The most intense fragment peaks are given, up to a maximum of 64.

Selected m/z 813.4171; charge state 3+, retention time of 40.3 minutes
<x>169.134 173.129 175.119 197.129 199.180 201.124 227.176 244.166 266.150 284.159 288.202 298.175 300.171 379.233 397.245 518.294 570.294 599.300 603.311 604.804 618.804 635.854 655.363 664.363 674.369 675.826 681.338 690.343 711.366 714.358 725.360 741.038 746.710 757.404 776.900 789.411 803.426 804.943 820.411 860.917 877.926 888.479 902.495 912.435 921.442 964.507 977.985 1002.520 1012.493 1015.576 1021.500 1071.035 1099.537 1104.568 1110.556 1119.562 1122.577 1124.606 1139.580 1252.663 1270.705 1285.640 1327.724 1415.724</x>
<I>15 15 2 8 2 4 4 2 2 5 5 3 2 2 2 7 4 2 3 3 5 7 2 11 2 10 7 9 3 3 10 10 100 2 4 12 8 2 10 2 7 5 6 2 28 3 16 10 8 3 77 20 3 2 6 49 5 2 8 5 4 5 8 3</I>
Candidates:
* SLPVSLSDSHYLHNVVGDTEIR (very high)
PTMs: none
Molecular formula: C106H168N30O36
Intensity explained: 77%
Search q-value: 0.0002
Measured neutral mass: 2437.229 Da
Stretches of unproven order: S1-L2, G17-D18, T19-E20
What each peak is: y(20) 3+ at 746.710 | y(18) 2+ at 1021.500 | y(20) 2+ at 1119.562 | y(16) 2+ at 921.442 | y(19) 2+ at 1071.035 | y(17) 2+ at 977.985 | a(2) at 173.129 | internal PV-CO at 169.134 | y(7) at 789.411 | y(14) 2+ at 820.411 | y(9) at 1002.520 | y(6) at 690.343 | y(18)-H2O 2+ at 1012.493 | internal PV at 197.129 | y(10) at 1139.580 | y(15) 2+ at 877.926 | y(4) at 518.294 | y(20)-H2O 2+ at 1110.556 | internal PVS at 284.159 | y(11) at 1252.663 | y(2) at 288.202 | y(8) at 888.479 | y(10) 2+ at 570.294 | b(2) at 201.124 | y(13) 2+ at 776.900 | b(3) at 298.175 | y(12) at 1415.724 | y(19) 3+ at 714.358 | y(1) at 175.119 | y(16)-H2O 2+ at 912.435 | b(4)-H2O at 379.233 | internal PVSLSD at 599.300 | b(4) at 397.245 | internal PVS-H2O at 266.150

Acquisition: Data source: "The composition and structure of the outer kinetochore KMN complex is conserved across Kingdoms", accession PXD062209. Sample source (organism): Arabidopsis thaliana. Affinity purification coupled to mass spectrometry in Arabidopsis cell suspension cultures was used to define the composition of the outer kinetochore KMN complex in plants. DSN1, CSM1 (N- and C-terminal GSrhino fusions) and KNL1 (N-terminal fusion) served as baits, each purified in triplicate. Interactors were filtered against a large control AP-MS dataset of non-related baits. Conditions of this sample: material: cell suspension culture; extract: GSrhino affinity purification, on-bead digest. Proteins were digested with trypsin. Measurements were performed with Q Exactive as the instrument.